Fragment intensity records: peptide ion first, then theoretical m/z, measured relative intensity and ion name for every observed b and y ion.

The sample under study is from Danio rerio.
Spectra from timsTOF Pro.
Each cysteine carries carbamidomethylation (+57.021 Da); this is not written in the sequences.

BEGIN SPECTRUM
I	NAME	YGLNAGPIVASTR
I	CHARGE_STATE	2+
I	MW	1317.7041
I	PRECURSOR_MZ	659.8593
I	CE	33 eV
mass/charge;relative abundance;annotation
334.176;0.77;b3
363.199;0.58;y3
434.236;1.00;y4
448.219;0.92;b4
519.256;0.47;b5
533.304;0.32;y5
646.388;0.70;y6
743.441;0.55;y7
786.414;0.48;b8
800.462;0.70;y8
871.500;0.59;y9
885.483;0.14;b9
985.543;0.14;y10
END SPECTRUM

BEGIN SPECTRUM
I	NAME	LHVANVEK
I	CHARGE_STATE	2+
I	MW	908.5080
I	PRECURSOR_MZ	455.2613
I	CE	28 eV
mass/charge;relative abundance;annotation
251.150;0.40;b2
276.155;0.08;y2
350.219;0.47;b3
375.224;0.48;y3
421.256;0.06;b4
489.267;0.08;y4
535.299;0.55;b5
560.304;0.57;y5
634.367;0.65;b6
659.372;1.00;y6
763.410;0.18;b7
796.431;0.12;y7
END SPECTRUM

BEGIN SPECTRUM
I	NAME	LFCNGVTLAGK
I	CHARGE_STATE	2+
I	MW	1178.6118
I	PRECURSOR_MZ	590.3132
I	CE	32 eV
mass/charge;relative abundance;annotation
204.134;0.45;y2
261.160;0.32;b2
275.171;0.51;y3
388.255;0.66;y4
421.190;0.07;b3
489.303;0.57;y5
535.233;0.36;b4
588.372;0.07;y6
592.255;0.16;b5
645.393;0.09;y7
759.436;1.00;y8
792.371;0.25;b7
919.467;0.49;y9
1066.535;0.28;y10
END SPECTRUM

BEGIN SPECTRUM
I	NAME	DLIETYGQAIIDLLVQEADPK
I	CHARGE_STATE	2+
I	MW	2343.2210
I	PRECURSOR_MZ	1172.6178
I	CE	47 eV
mass/charge;relative abundance;annotation
229.118;0.07;b2
244.166;0.46;y2
342.202;0.20;b3
359.193;1.00;y3
430.230;0.32;y4
471.245;0.26;b4
559.272;0.19;y5
572.293;0.39;b5
687.331;0.49;y6
735.356;0.17;b6
786.399;0.68;y7
792.377;0.14;b7
899.483;0.26;y8
920.436;0.10;b8
991.473;0.26;b9
1012.567;0.17;y9
1104.557;0.09;b10
1127.594;0.21;y10
1217.641;0.15;b11
1240.678;0.24;y11
1353.762;0.21;y12
1424.800;0.14;y13
1558.836;0.08;b14
END SPECTRUM

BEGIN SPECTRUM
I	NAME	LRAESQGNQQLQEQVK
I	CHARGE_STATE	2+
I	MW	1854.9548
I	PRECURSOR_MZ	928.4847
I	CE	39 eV
mass/charge;relative abundance;annotation
374.240;1.00;y3
470.272;0.50;b4
503.282;0.16;y4
557.304;0.67;b5
631.341;0.90;y5
685.363;0.78;b6
742.384;0.16;b7
744.425;0.64;y6
856.427;0.69;b8
984.486;0.78;b9
1112.544;0.55;b10
1353.687;0.43;b12
1482.729;0.62;b13
END SPECTRUM

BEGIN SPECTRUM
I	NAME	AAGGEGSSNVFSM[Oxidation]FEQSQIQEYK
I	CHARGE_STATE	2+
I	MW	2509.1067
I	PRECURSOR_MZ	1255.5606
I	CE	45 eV
mass/charge;relative abundance;annotation
310.176;0.88;y2
386.167;0.37;b5
439.219;0.55;y3
530.221;0.86;b7
567.277;1.00;y4
617.253;0.43;b8
680.361;1.00;y5
731.295;0.69;b9
830.364;0.47;b10
895.452;0.45;y7
977.432;0.47;b11
1533.689;0.20;y12
END SPECTRUM

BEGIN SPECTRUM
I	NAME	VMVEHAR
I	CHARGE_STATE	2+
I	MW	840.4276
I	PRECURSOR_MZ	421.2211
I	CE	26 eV
mass/charge;relative abundance;annotation
231.116;0.16;b2
246.156;0.23;y2
383.215;0.18;y3
512.258;0.42;y4
611.326;1.00;y5
742.366;0.22;y6
END SPECTRUM

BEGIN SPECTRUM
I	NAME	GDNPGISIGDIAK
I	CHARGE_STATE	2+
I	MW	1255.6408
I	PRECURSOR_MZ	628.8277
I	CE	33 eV
mass/charge;relative abundance;annotation
287.099;0.35;b3
384.151;0.24;b4
441.173;0.21;b5
446.261;0.18;y4
503.282;0.49;y5
554.257;0.11;b6
616.366;0.11;y6
641.289;0.12;b7
703.398;1.00;y7
816.483;0.24;y8
873.504;0.39;y9
970.557;0.62;y10
1084.600;0.04;y11
END SPECTRUM

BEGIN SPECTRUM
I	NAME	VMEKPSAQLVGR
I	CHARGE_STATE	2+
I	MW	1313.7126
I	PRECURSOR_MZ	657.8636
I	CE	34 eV
mass/charge;relative abundance;annotation
231.116;0.06;b2
331.209;0.03;y3
360.159;0.04;b3
444.293;0.04;y4
488.254;0.08;b4
572.352;0.04;y5
585.307;0.03;b5
643.389;0.04;y6
672.339;0.01;b6
730.421;0.07;y7
743.376;0.03;b7
827.473;1.00;y8
871.434;0.04;b8
955.568;0.06;y9
984.518;0.01;b9
1083.587;0.03;b10
1084.611;0.06;y10
1140.608;0.01;b11
1215.651;0.01;y11
END SPECTRUM

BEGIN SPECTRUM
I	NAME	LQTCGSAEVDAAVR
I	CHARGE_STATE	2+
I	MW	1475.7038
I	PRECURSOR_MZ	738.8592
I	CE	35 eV
mass/charge;relative abundance;annotation
242.150;0.55;b2
274.187;0.06;y2
343.198;0.25;b3
345.224;0.07;y3
416.262;0.20;y4
503.228;0.05;b4
531.289;0.22;y5
560.250;0.24;b5
630.357;0.44;y6
647.282;0.05;b6
718.319;0.28;b7
759.400;1.00;y7
830.437;0.22;y8
847.361;0.05;b8
917.469;0.24;y9
946.430;0.07;b9
974.490;0.13;y10
1061.457;0.07;b10
1134.521;0.16;y11
1235.568;0.30;y12
END SPECTRUM